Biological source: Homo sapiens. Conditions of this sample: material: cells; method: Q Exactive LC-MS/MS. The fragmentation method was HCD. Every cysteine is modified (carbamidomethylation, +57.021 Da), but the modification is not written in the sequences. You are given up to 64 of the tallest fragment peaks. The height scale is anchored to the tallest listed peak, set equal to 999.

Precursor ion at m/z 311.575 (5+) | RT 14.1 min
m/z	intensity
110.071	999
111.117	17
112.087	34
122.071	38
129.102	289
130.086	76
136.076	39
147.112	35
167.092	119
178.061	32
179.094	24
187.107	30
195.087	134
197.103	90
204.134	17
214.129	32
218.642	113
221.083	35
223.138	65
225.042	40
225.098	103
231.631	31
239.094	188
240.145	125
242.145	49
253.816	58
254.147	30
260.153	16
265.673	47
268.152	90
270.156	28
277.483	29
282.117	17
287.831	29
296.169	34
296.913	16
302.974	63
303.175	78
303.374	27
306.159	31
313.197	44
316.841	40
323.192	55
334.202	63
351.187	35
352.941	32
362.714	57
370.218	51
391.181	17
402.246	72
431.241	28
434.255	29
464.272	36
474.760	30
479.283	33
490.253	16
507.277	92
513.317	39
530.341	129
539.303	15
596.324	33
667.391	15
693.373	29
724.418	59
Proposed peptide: [+43.0058]-LRGHVSHGHGRIGK
Estimated confidence: confident, 99%
Mods: carbamylation on the N-terminus
Share of listed intensity explained: 69%
Backbone bonds with an ion: 10 of 13
Source protein: Large ribosomal subunit protein uL15 (RPL27A, P46776)
Peaks accounted for: 110.07 (H immonium); 112.09 (R-NH3 immonium); 129.10 (a1); 130.09 (y1-NH3); 147.11 (y1); 167.09 (internal GH-CO); 187.11 (y2-NH3); 195.09 (internal GH); 197.10 (internal SH-CO); 204.13 (y2); 214.13 (internal RG); 223.14 (y6 3+); 225.10 (internal SH); 242.15 (y7 3+); 265.67 (y5 2+); 277.48 (b7 3+); 282.12 (internal SHG); 287.83 (y8 3+); 296.17 (b2-NH3); 313.20 (b2); 316.84 (y9 3+); 334.20 (y6 2+); 351.19 (internal RGH); 362.71 (y7 2+); 370.22 (b3); 431.24 (y8 2+); 464.27 (internal HGRI); 474.76 (y9 2+); 479.28 (a4); 490.25 (b4-NH3); 507.28 (b4); 513.32 (y5-NH3); 530.34 (y5); 667.39 (y6); 693.37 (b6); 724.42 (y7)